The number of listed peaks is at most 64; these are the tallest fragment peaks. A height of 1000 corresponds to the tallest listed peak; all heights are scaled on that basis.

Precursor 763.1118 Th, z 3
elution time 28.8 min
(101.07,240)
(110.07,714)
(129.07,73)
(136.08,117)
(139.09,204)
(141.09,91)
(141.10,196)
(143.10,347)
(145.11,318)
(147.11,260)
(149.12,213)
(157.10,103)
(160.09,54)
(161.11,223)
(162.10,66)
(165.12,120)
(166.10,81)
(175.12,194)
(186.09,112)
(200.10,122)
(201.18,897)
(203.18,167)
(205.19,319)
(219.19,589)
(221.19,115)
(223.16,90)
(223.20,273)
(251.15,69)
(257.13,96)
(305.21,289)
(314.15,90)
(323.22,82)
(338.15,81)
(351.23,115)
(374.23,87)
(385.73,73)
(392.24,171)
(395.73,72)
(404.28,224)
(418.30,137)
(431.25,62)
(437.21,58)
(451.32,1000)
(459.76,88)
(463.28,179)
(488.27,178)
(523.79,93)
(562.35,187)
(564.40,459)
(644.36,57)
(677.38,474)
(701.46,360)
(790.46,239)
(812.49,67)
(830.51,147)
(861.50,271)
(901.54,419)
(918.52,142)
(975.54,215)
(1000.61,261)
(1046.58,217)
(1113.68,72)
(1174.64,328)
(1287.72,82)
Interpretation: [+304.2054]-SAVDLAGGAQIVAEHIK[+304.2054] (confident)
Modifications: an iTRAQ 8-plex tag on the N-terminus and an iTRAQ 8-plex tag on K17 | Calculated monoisotopic mass: 2286.3157 Da | Precursor mass error: -0.9 ppm | Share of listed intensity explained: 54% | Backbone bonds with an ion: 16 of 16 | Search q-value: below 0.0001 | From protein: Rap1 GTPase-GDP dissociation stimulator 1 (A0A3Q1G6N1) | Measured neutral mass: 2286.314 Da | Stretches of unproven order: none
Peak identities: 451.32 y(1); 110.07 immonium H; 677.38 b(4); 564.40 y(2); 901.54 y(5); 701.46 y(3); 1174.64 b(10); 305.21 intact tag; 861.50 b(6); 1000.61 y(6); 101.07 immonium Q; 790.46 b(5); 1046.58 b(9); 975.54 b(8); 562.35 b(3); 463.28 b(2); 392.24 b(1); 830.51 y(4); 918.52 b(7); 200.10 int AQ; 351.23 y(3)++; 186.09 int AGG; 257.13 int GAQ; 314.15 int GGAQ; 223.16 int HI-CO; 1287.72 b(11); 338.15 int AEH; 129.07 int AG; 251.15 int HI; 812.49 y(4)-H2O; 437.21 int VAEH

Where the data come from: Organism: Acanthochromis polyacanthus. Conditions of this sample: material: whole brain; time: juvenile, 5 weeks old; extract: protein, tryptic peptides, SCX fractionated; mixed channels: control and elevated CO2 (short-term, long-term, inter-generational) for sensitive and tolerant parental phenotypes. The sample was digested using trypsin. Instrument used: Q Exactive HF.